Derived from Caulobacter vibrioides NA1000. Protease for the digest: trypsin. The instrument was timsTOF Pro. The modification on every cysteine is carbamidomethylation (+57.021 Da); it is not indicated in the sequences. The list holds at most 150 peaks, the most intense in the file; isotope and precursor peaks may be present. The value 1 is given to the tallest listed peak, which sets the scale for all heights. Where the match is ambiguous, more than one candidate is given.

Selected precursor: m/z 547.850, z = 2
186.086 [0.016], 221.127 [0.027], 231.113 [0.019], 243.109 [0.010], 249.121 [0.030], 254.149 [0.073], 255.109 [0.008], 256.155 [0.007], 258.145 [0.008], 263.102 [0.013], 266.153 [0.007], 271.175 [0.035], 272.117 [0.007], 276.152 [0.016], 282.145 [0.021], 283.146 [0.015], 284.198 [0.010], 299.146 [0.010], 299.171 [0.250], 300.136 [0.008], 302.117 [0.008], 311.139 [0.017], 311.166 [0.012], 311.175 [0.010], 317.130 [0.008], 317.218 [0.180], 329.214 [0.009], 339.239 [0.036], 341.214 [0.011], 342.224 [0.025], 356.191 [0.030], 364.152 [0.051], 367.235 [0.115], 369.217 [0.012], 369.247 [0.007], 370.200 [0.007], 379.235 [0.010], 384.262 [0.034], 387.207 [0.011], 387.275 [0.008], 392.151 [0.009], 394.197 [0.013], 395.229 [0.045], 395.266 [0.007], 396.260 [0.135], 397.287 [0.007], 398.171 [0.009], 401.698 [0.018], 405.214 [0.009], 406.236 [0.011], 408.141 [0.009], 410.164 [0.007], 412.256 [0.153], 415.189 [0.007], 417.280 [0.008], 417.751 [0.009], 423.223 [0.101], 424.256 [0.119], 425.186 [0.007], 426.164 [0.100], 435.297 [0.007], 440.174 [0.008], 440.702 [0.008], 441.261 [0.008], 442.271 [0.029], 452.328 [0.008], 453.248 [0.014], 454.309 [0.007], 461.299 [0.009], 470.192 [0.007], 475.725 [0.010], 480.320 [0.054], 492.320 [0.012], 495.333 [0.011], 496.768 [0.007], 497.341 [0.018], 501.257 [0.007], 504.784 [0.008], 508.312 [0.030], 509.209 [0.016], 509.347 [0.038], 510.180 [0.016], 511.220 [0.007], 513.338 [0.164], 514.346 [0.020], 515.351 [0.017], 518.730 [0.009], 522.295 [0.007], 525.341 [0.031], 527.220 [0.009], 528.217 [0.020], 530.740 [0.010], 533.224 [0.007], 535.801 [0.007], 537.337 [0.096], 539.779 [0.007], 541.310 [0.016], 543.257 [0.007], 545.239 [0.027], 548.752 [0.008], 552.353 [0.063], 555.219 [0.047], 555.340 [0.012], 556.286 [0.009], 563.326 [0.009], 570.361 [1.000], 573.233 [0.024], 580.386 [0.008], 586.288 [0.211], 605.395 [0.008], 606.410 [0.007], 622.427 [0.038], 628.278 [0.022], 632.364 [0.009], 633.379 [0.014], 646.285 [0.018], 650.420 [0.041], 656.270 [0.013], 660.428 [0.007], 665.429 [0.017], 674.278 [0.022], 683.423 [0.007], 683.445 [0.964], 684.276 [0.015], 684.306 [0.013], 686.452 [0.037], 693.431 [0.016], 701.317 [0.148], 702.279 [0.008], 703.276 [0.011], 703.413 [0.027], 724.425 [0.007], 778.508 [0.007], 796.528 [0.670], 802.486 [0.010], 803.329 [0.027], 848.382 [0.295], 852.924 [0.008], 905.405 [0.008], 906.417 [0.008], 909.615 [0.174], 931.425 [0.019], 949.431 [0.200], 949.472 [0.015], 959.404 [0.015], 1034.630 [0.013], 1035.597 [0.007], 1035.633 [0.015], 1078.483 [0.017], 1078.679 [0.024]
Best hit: ANILIGPVGLK - 99%
Formula: C51H91N13O13; Matched intensity: 56%; Bonds covered: 6 of 10; Protein's organism: Caulobacter vibrioides; Residues whose order the peaks leave open: A1-N2, P7-V8, G9-K11
Peak labels: 317.218 is y3, 513.338 is y5, 570.361 is y6, 683.445 is y7, 342.224 is y7++, 796.528 is y8, 909.615 is y9, 186.086 is b2, 299.171 is b3, 412.256 is b4, 525.341 is b5, 282.145 is b3-NH3, 395.229 is b4-NH3, 508.312 is b5-NH3, 271.175 is a3, 384.262 is a4, 497.341 is a5, 254.149 is internal-GPV, 284.198 is internal-LIG, 367.235 is internal-IGPV, 514.346 is y5 13C
Probable second peptide in the scan: FTFDYFEK, 2+, precursor 548.75. Ions: 249.121 is b2, 423.223 is y3, 511.220 is b4, 586.288 is y4, 674.278 is b5, 701.317 is y5, 848.382 is y6, 949.431 is y7